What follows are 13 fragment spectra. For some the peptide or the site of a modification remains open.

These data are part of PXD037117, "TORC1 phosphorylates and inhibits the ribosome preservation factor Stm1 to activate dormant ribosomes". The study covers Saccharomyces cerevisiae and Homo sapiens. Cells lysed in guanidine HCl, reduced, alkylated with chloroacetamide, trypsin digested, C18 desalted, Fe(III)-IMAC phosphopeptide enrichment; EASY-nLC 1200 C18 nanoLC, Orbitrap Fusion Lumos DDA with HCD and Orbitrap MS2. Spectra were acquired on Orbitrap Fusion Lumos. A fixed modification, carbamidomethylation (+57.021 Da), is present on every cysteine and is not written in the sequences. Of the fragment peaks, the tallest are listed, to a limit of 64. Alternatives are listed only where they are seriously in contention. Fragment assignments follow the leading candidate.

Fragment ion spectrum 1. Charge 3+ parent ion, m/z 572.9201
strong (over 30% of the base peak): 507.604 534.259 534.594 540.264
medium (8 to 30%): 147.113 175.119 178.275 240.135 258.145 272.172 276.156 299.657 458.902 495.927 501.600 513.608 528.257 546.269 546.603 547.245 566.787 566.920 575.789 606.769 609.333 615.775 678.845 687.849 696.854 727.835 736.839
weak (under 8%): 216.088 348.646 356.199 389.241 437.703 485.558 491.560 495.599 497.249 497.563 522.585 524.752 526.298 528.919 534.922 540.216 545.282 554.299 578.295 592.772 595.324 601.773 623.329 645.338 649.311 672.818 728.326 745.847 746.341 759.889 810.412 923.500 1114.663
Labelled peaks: y1 (147.113) | y2 (276.156) | y3 (389.241) | y4 (526.298) | b5 2+ (348.646) | y2-H2O (258.145) | y5-H3PO4 (595.324) | y7-H3PO4 (810.412) | y8-H3PO4 (923.500) | b5-H3PO4 2+ (299.657) | b6-H3PO4 2+ (356.199) | b9-H3PO4 2+ (547.245) | b10-H3PO4 2+ (615.775) | b12-H3PO4 2+ (736.839) | p-H3PO4 3+ (540.264) | p-H2O 3+ (566.920)
Leading candidate: ESRRS(ph)LTNS(ph)HLEK (confidence 55%); alternatively ES(ph)RRSLTNS(ph)HLEK (confidence 20%); alternatively ESRRS(ph)LT(ph)NSHLEK (confidence 15%); alternatively ES(ph)RRSLT(ph)NSHLEK (confidence 5%)
Localization is not certain.

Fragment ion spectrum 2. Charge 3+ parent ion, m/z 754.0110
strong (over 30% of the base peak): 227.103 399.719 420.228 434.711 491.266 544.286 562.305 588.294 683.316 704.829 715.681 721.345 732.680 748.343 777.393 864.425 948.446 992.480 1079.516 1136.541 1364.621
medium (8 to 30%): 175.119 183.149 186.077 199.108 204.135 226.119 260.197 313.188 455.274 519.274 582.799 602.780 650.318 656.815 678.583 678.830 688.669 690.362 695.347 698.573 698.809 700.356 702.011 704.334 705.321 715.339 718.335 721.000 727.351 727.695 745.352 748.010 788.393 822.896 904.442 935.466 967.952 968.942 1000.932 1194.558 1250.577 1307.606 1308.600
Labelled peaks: y2 (260.197) | y3 (420.228) | y4 (491.266) | y5 (562.305) | y6 (690.362) | y7 (777.393) | y8 (864.425) | y9 (935.466) | y10 (992.480) | y11 (1079.516) | y12 (1136.541) | y14 (1250.577) | y15 (1307.606) | y16 (1364.621) | b4 (519.274) | b15 2+ (698.809) | b21 2+ (1000.932) | b4-CH4SO (455.274) | b5-H3PO4 (588.294) | b7-H3PO4 2+ (399.719) | p-H3PO4 3+ (721.345) | p-CH4SO 3+ (732.680) | p-H2O 3+ (748.010) | p-NH3 3+ (748.343) | y15 isotope (1308.600)
Leading candidate: SM(ox)RKS(ph)PLGGGGGSGASSQAACLK (confidence 90%); alternatively S(ph)M(ox)RKSPLGGGGGSGASSQAACLK (confidence 10%)
Localization is not certain.
Precursor error: -1.1 ppm; Bonds covered: 15 of 22

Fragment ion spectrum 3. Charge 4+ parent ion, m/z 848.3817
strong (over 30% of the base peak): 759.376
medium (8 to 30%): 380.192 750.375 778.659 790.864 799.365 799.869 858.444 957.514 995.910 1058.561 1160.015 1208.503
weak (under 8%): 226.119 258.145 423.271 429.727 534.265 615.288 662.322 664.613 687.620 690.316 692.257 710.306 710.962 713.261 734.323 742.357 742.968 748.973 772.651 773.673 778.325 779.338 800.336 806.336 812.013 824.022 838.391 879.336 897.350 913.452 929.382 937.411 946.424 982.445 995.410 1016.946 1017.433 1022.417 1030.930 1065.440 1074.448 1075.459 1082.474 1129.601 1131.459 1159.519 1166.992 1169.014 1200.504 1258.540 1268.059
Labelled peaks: nothing assigned
Leading candidate: none found

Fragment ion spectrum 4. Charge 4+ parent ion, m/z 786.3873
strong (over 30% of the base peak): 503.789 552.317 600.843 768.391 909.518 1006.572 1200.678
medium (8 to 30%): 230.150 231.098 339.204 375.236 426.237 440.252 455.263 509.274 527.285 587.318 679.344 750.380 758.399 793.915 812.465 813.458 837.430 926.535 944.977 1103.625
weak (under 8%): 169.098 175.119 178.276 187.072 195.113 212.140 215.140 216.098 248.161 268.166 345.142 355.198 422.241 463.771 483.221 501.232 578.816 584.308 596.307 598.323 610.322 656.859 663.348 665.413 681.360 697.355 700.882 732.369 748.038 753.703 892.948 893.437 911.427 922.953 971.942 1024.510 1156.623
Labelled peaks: y1 (175.119) | y3 (375.236) | y5 (587.318) | y7 (812.465) | y8 (909.518) | y8 2+ (455.263) | y9 (1006.572) | y9 2+ (503.789) | y10 (1103.625) | y10 2+ (552.317) | y11 (1200.678) | y11 2+ (600.843) | y13 2+ (700.882) | y14 2+ (758.399) | y15 2+ (793.915) | y16 2+ (837.430) | y18 2+ (944.977) | b2 (230.150) | b8 (911.427) | b9 (1024.510) | b18 2+ (971.942) | y17-NH3 2+ (892.948) | b2-H2O (212.140) | b9-H3PO4 (926.535) | b9-H3PO4 2+ (463.771) | b11-H3PO4 (1156.623) | b11-H3PO4 2+ (578.816) | b18-H3PO4 2+ (922.953) | int AD (187.072) | int PP (195.113) | int IT (215.140) | int SQ (216.098) | int TE (231.098) | int ESQ (345.142) | y7 isotope (813.458) | y17-NH3 2+ isotope (893.437)
Leading candidate: TKSKGS(ph)LEITESQSADAEPPPPPKPDLSR (confidence 50%); alternatively TKS(ph)KGSLEITESQSADAEPPPPPKPDLSR (confidence 45%); alternatively T(ph)KSKGSLEITESQSADAEPPPPPKPDLSR (confidence 5%)
Localization is not certain.

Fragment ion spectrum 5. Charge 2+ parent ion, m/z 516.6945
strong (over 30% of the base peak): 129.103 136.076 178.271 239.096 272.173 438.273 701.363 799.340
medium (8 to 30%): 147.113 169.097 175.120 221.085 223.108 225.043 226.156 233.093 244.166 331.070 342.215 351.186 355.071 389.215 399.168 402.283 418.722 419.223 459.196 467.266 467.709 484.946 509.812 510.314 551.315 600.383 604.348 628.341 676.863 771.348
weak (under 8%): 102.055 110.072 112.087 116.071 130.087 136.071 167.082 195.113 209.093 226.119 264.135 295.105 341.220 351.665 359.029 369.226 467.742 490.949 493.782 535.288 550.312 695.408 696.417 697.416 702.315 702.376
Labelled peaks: y1 (147.113) | y2 (244.166) | y3 (341.220) | y4 (438.273) | y6 2+ (351.665) | b2 (331.070) | y1-H2O (129.103) | y1-NH3 (130.087) | y2-H2O (226.156) | y6-H3PO4 (604.348) | y7-H3PO4 (771.348) | b2-H3PO4 (233.093) | p-H3PO4 2+ (467.709) | imm(Y) (136.076)
Leading candidate: YS(ph)PS(ph)PPPK (confidence 99%)
Precursor error: -2.1 ppm; Bonds covered: 5 of 7

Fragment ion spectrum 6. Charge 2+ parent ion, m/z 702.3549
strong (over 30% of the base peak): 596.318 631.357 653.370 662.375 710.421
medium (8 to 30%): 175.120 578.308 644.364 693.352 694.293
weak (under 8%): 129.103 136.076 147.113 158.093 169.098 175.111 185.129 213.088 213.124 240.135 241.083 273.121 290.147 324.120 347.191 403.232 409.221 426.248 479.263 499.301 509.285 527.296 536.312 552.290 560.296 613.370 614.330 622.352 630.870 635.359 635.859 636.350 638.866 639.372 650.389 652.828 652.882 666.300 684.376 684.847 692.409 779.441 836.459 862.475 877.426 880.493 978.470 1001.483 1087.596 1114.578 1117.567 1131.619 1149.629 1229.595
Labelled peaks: nothing assigned
Leading candidate: unassigned

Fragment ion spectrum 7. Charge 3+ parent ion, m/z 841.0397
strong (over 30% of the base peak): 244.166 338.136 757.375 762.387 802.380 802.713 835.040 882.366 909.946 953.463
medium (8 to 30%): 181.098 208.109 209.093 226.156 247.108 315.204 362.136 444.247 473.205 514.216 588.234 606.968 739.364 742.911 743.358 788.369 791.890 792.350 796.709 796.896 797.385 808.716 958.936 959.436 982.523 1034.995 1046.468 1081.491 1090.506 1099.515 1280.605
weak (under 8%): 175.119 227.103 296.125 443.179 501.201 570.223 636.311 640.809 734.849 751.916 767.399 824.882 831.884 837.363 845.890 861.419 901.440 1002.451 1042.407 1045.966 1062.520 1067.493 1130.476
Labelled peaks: y2 (244.166) | y3 (315.204) | y4 (444.247) | y7 (757.375) | y9 (982.523) | y13 2+ (762.387) | y14 2+ (845.890) | y16 2+ (958.936) | y17 2+ (1002.451) | y2-H2O (226.156) | y7-H2O (739.364) | y14-H3PO4 2+ (796.896) | y15-H3PO4 2+ (861.419) | y16-H3PO4 2+ (909.946) | y17-H3PO4 2+ (953.463) | y18-H3PO4 2+ (1034.995) | y19-H3PO4 2+ (1099.515) | b2-H2O (208.109) | b2-NH3 (209.093) | b3-NH3 (338.136) | b4-NH3 (501.201) | b5-NH3 (588.234) | b19-H2O 2+ (1130.476) | p-H2O 3+ (835.040) | int PE (227.103) | int PSEE (443.179) | int PSEEA (514.216) | int PRCQPK (767.399) | y14-H3PO4 2+ isotope (797.385) | y16 2+ isotope (959.436)
Leading candidate: QPEYSPES(ph)PRCQPKPSEEAPK (confidence 99%)
Precursor error: -0.8 ppm; Bonds covered: 9 of 20

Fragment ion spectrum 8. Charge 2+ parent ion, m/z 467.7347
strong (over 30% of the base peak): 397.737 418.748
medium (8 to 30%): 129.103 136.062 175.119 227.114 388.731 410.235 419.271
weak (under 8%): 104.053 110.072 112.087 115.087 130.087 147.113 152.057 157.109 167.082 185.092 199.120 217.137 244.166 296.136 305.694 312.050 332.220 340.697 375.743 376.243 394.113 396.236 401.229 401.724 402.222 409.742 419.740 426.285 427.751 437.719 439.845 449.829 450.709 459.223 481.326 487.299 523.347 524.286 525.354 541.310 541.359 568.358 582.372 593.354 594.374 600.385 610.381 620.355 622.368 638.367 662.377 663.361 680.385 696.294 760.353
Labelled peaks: y1 (175.119) | b5 (593.354) | b6 (760.353) | y1-H2O (157.109) | y6-H3PO4 (680.385) | y6-H3PO4 2+ (340.697) | b6-H3PO4 (662.377) | p-H3PO4 2+ (418.748) | p-NH3 2+ (459.223) | imm(H) (110.072) | imm(R-NH3) (112.087)
Leading candidate: RHSLVS(ph)R (confidence 90%); alternatively RHS(ph)LVSR (confidence 10%)
Localization is not certain.
Precursor error: +0.3 ppm; Bonds covered: 2 of 6

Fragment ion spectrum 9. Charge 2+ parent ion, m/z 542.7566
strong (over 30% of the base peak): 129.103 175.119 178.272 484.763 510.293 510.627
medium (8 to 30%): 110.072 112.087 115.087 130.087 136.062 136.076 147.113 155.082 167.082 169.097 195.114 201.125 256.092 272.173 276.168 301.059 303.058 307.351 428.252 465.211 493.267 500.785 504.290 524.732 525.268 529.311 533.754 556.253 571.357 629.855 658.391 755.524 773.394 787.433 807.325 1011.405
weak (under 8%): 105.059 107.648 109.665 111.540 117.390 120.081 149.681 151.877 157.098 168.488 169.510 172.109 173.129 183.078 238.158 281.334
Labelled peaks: nothing assigned
Leading candidate: unassigned

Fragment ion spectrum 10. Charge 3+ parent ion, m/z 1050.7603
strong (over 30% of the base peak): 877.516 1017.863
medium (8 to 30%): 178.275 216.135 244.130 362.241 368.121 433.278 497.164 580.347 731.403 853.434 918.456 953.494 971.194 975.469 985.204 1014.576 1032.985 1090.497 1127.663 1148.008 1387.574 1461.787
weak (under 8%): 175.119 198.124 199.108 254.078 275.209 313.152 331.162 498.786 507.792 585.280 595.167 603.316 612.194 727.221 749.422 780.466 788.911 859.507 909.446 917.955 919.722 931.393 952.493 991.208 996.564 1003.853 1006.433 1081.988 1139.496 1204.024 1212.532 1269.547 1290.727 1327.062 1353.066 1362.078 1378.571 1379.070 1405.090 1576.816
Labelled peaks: y2 (275.209) | y3 (362.241) | y4 (433.278) | y5 (580.347) | y7 (780.466) | y8 (877.516) | y9 (1014.576) | y9 2+ (507.792) | y10 (1127.663) | y11 (1290.727) | y13 (1461.787) | y13 2+ (731.403) | y14 (1576.816) | y14 2+ (788.911) | y15 2+ (853.434) | y16 2+ (917.955) | y17 2+ (975.469) | y18 2+ (1032.985) | y19 2+ (1090.497) | y20 2+ (1148.008) | y21 2+ (1212.532) | y22 2+ (1269.547) | y23 2+ (1327.062) | b3 (244.130) | b4 (331.162) | y8-H2O (859.507) | y9-H2O (996.564) | y9-H2O 2+ (498.786) | y16-NH3 2+ (909.446) | y19-NH3 2+ (1081.988) | y20-NH3 2+ (1139.496) | y21-NH3 2+ (1204.024) | y25-H3PO4 2+ (1405.090) | b4-H2O (313.152) | a3 (216.135) | int PSLFAS (603.316) | y16 2+ isotope (918.456)
Leading candidate: SGVSS(ph)DNEDDDDEEDGNYLHPSLFASKK (confidence 65%); alternatively SGVS(ph)SDNEDDDDEEDGNYLHPSLFASKK (confidence 30%)
Localization is not certain.

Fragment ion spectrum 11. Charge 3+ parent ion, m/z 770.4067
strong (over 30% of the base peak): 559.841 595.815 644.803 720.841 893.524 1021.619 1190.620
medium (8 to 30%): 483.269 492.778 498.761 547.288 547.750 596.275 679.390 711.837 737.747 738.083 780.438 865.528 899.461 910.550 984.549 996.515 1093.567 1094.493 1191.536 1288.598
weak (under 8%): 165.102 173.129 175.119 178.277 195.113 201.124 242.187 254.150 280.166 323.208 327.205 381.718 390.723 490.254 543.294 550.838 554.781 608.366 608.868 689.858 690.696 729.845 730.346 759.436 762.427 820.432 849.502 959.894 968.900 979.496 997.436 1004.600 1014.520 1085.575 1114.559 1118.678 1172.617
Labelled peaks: nothing assigned
Leading candidate: no reliable match

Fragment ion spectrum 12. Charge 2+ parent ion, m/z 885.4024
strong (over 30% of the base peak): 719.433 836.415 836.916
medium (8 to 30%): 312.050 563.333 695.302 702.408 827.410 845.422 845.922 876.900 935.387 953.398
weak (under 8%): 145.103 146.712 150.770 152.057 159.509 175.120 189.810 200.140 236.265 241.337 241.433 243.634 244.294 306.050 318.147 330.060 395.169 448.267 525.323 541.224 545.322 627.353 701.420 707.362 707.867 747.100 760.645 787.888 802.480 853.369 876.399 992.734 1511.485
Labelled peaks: nothing assigned
Leading candidate: no confident match

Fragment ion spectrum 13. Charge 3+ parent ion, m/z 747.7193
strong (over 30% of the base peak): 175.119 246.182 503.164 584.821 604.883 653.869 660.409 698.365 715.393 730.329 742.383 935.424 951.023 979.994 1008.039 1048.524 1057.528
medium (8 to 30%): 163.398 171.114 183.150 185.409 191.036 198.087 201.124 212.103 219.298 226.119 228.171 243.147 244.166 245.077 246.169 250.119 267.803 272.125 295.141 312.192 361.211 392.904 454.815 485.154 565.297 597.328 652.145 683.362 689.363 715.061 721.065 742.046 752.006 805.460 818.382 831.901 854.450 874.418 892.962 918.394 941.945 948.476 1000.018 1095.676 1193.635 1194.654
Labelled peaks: nothing assigned
Leading candidate: no confident match